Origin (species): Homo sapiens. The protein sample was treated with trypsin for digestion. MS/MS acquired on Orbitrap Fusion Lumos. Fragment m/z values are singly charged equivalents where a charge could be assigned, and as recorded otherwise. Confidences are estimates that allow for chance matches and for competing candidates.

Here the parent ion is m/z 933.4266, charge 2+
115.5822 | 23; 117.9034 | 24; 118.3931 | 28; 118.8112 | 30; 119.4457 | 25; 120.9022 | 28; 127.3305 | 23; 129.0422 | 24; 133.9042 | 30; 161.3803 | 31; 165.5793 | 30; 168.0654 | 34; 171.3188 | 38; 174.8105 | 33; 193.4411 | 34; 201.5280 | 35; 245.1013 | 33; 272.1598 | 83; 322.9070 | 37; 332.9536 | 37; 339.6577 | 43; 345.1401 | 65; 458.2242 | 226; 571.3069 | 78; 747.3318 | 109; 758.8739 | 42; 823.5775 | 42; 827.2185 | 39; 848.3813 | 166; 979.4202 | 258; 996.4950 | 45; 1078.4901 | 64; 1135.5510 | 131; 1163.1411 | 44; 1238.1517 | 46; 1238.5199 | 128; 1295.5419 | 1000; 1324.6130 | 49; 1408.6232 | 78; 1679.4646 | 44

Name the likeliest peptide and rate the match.
1. ITENIGC(cam)VMTGMTADSR(+10) [0.99]

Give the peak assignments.
272.1598 -> y2; 747.3318 -> y7; 848.3813 -> y8; 979.4202 -> y9; 1078.4901 -> y10; 1238.5199 -> y11; 1295.5419 -> y12; 458.2242 -> b4; 571.3069 -> b5; 1408.6232 -> b13; 345.1401 -> int(TEN)

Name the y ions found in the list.
y2, y7, y8, y9, y10, y11 and y12.